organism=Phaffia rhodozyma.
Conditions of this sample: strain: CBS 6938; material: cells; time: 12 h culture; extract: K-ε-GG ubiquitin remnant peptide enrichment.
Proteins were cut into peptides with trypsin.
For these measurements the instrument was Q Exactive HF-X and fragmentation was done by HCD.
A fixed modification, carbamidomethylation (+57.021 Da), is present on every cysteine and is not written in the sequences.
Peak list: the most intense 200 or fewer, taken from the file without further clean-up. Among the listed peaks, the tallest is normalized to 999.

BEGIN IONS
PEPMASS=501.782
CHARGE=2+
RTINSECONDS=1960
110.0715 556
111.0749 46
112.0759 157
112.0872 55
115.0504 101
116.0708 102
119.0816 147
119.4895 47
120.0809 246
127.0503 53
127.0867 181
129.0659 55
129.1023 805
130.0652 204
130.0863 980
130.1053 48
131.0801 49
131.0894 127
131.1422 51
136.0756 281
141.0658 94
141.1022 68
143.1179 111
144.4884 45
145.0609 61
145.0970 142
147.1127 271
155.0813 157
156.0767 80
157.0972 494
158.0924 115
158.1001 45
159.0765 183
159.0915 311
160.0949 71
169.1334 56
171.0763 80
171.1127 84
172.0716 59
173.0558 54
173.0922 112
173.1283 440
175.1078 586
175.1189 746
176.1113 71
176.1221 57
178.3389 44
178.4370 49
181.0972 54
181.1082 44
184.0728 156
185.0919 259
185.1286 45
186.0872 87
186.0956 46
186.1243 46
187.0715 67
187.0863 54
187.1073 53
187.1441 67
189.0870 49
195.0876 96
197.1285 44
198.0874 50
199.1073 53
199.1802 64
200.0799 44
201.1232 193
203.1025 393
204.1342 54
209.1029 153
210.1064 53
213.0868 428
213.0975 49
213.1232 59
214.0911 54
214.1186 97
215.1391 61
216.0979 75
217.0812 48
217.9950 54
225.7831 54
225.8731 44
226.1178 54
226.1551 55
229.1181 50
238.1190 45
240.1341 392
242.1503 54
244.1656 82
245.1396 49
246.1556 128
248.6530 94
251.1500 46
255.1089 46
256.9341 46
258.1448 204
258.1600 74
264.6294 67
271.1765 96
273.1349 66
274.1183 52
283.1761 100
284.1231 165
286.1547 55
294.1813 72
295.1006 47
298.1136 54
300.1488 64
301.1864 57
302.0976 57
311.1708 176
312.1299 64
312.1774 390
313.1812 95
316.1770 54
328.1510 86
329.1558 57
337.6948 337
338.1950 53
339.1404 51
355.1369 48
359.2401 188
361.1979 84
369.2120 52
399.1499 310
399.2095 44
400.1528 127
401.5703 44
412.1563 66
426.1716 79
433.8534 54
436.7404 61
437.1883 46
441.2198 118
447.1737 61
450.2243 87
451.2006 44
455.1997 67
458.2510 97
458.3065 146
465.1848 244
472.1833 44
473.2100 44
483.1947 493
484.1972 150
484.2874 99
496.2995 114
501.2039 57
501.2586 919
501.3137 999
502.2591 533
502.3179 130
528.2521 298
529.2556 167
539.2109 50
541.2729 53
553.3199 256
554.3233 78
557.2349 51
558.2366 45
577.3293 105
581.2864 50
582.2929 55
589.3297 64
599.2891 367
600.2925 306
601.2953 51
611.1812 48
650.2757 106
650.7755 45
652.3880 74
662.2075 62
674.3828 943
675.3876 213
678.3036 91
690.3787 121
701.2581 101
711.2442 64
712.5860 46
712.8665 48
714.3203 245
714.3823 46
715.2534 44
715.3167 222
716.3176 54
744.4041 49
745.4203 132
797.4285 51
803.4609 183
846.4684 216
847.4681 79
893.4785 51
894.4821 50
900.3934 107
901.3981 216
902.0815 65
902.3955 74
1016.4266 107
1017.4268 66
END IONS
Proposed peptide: GVTAPSTLTR
Probability: 0.98
Calculated monoisotopic mass: 1001.5506 Da
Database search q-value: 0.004
Taxon: Phaffia rhodozyma
Neutral mass: 1001.549 Da
Residues the ladder does not order: G1-V2, S6-T9
Fragment matches: 112.09: imm. R-17; 129.10: a2; 130.11: a2 M+1; 157.10: b2; 158.09: y1-17; 158.10: b2 M+1; 175.12: y1; 176.12: y1 M+1; 240.13: b3-18; 258.14: b3; 311.17: b4-18; 337.69: y6(2+); 338.20: y6(2+) M+1; 369.21: internal VTAP; 577.33: y5; 674.38: y6; 675.39: y6 M+1; 745.42: y7; 846.47: y8; 847.47: y8 M+1